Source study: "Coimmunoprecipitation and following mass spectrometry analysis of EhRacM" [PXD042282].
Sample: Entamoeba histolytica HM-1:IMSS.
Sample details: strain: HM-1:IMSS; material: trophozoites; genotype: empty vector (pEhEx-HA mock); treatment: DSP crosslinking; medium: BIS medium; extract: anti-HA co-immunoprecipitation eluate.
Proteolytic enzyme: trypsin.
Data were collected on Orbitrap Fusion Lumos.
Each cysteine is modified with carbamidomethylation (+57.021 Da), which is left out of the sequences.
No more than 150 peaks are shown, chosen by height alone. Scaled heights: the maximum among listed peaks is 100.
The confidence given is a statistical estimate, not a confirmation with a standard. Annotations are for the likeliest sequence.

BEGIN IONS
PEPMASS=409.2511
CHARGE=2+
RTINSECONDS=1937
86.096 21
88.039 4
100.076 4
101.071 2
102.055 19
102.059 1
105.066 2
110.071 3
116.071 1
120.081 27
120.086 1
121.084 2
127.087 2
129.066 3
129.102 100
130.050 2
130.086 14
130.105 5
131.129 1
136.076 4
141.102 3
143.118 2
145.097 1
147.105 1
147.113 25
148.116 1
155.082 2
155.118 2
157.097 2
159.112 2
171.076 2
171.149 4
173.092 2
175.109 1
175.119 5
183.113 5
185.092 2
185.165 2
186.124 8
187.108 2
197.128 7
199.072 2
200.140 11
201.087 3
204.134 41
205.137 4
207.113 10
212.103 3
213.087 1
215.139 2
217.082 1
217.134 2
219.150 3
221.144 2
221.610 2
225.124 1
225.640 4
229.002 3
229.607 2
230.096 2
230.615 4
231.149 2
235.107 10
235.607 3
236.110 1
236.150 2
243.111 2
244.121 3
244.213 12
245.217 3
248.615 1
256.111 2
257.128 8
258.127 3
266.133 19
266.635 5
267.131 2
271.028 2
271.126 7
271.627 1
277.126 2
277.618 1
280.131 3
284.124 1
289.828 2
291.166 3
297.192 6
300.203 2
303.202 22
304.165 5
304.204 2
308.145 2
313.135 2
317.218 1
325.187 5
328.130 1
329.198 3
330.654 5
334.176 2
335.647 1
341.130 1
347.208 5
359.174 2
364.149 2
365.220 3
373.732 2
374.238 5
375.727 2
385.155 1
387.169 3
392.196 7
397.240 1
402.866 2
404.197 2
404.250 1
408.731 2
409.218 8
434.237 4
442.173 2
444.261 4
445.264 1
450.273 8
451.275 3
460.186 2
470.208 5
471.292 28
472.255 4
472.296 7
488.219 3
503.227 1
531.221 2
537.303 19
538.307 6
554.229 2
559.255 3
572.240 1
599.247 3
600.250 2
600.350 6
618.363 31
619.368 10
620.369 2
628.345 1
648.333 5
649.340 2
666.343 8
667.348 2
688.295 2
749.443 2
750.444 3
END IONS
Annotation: y1+ +K 147.113 | y3+ +GI 317.218 | y4+ +G 374.238 | y5+ +P 471.292 | y5++ 236.150 | y6+ +F 618.363 | y7++ +K 373.732 | b2+ +AK 200.140 | b3+ +F 347.208 | b4+ +P 444.261 | y1-H2O+ 129.102 | y1-NH3+ 130.086 | y7-NH3++ 365.220 | b2-NH3+ 183.113 | b3-H2O+ 329.198 | internal-PGG 212.103 | internal-PGGI 325.187 | internal-FPGG 359.174 | imm L/I 86.096 | imm F 120.081 | imm F M+1 121.084 | y1-H2O+ M+1 130.105 | y1+ M+1 148.116 | b4+ M+1 445.264 | y5+ M+1 472.296 | y6+ M+1 619.368 | y6+ M+2 620.369
Suggested sequence: AKFPGGIK, 0.95; or AKFPGIGK, 0.05
PTMs: none
Monoisotopic mass: 816.4858 Da
Matched intensity: 41%
Bonds covered: 6 of 7